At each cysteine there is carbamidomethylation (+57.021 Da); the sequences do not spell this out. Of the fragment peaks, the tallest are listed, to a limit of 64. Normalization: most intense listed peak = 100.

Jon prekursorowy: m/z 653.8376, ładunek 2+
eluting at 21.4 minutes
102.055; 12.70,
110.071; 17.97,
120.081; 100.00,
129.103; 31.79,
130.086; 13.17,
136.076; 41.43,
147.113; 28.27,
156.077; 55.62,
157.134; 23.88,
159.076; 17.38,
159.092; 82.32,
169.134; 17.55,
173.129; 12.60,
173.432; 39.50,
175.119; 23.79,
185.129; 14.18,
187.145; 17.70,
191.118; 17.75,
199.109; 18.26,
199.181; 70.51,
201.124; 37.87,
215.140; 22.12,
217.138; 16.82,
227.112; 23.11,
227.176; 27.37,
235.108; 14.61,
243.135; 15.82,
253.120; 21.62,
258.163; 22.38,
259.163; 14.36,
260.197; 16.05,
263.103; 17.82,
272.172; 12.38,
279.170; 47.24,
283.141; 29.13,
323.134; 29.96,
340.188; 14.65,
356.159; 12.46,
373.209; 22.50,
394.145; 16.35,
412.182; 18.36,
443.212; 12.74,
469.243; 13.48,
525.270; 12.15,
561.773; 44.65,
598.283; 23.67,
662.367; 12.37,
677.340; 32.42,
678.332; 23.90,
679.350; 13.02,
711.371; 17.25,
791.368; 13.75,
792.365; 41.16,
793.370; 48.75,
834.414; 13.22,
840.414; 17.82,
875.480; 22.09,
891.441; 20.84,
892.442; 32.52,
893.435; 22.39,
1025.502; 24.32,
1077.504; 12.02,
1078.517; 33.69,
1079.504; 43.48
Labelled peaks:
- 102.055: imm. E
- 110.071: imm. H
- 156.077: y1
- 157.134: a2
- 185.129: b2
- 227.112: y2
- 356.159: y3
- 469.243: y4
- 561.773: y10++
- 598.283: y5
- 711.371: y6
- 840.414: y7
- 1025.502: y9
Interpretation: LAPGQEIELEAH
Probability correct: 0.99
Chemical formula: C57H91N15O20 | Precursor mass error: +3.2 ppm | Intensity explained: 18% | Backbone bonds with an ion: 9 of 11 | Neutral mass: 1305.661 Da | Cleavage: one end was not made by the enzyme | Residues whose order the peaks leave open: L1-A2, G4-Q5

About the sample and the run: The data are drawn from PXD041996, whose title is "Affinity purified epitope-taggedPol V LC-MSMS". The sample analysed here came from Arabidopsis thaliana. RNA polymerase V was affinity purified from an Arabidopsis thaliana T87 cell line stably expressing FLAG-tagged NRPE1 and analysed by LC-MS/MS to confirm its subunit composition, supporting a cryo-EM structure of the Pol V elongation complex bound to KTF1. A single run was acquired. Conditions of this sample: strain: T87 cell line; material: cultured cells; genotype: stably expressing 3xFLAG-10xHis-NRPE1 and GFP; extract: anti-FLAG affinity purified Pol V complex; medium: JPL3 medium. Proteolysis: trypsin. Fragmentation: HCD; instrument: Q Exactive.